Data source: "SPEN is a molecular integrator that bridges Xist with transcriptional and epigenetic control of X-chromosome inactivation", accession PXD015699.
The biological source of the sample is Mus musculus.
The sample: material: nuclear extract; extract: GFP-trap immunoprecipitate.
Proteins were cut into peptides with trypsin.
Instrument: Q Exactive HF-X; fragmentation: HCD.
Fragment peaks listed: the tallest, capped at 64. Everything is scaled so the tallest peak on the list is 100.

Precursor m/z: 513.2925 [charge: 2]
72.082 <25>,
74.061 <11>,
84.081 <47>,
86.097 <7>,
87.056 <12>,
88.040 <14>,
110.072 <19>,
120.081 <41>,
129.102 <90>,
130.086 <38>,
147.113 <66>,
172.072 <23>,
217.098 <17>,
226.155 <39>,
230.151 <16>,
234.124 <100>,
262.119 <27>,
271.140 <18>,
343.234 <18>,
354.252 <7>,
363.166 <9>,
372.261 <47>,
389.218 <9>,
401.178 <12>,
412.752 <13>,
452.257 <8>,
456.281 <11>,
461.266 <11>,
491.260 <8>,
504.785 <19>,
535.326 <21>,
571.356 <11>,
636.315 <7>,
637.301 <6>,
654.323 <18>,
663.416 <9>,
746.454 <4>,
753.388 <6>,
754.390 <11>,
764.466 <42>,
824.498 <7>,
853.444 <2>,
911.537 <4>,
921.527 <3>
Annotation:
  147.113 y1
  372.261 y3
  535.326 y4
  663.416 y5
  764.466 y6
  911.537 y7
  262.119 b2
  363.166 b3
  491.260 b4
  654.323 b5
  129.102 y1-H2O
  130.086 y1-NH3
  354.252 y3-H2O
  746.454 y6-H2O
  636.315 b5-H2O
  637.301 b5-NH3
  87.056 a1
  234.124 a2
  504.785 p-NH3 2+
  226.155 int PK
  230.151 int TK
  389.218 int KYP
  74.061 imm(T)
  84.081 imm(K-NH3)
  120.081 imm(F)
Rank 1: NFTKYPKK (prob. 99%)
Formula: C49H76N12O12
Calculated mass: 1024.5706 Da
Intensity explained: 75%
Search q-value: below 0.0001
Taxon: Mus musculus